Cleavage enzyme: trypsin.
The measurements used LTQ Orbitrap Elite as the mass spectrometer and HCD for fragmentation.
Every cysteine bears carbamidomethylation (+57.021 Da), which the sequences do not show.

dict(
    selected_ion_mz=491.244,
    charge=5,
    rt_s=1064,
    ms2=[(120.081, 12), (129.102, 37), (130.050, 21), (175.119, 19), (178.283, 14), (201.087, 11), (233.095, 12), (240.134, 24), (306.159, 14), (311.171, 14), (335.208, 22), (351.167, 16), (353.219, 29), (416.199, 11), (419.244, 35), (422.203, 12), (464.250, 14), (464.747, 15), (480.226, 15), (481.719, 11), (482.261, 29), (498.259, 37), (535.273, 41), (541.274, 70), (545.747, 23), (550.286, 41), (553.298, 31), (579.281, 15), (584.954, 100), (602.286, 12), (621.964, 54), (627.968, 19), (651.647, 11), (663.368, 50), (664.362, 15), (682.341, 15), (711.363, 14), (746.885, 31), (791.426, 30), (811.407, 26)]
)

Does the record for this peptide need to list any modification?
No, nothing to report.

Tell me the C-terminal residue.
Arginine, written R.

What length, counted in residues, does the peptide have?
The peptide has 20 residues.

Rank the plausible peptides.
- EKLEAEMEAARHEHQLMLMR | confident

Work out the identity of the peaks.
175.119 y1 | 306.159 y2 | 419.244 y3 | 550.286 y4 | 663.368 y5 | 791.426 y6 | 464.747 y7++ | 711.363 y11++ | 746.885 y12++ | 498.259 y12+++ | 811.407 y13++ | 541.274 y13+++ | 584.954 y14+++ | 627.968 y15+++ | 651.647 y16+++ | 416.199 b7++ | 240.134 b2-H2O | 353.219 b3-H2O | 482.261 b4-H2O | 553.298 b5-H2O | 682.341 b6-H2O | 201.087 int(EA)

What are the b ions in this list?
b7.